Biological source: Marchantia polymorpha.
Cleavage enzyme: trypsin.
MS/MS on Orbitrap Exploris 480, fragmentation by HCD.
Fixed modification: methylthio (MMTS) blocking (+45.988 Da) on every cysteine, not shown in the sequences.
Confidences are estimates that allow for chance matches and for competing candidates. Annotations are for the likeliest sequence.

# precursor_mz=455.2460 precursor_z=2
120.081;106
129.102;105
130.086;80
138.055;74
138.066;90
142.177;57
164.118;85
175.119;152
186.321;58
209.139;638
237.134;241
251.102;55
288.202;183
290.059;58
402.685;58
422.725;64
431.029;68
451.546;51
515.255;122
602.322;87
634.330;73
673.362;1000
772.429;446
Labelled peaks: {"y1": 175.119, "a2": 209.139, "b2": 237.134, "y2": 288.202, "y5": 602.322, "y6": 673.362, "y7": 772.429}
Peptide: HVAANEIR
Assignment confidence: 0.99
Alternatives: none
Precursor error: -5.9 ppm
Cleavages seen: 5 of 7
Order not fixed by the main ion series: A4-E6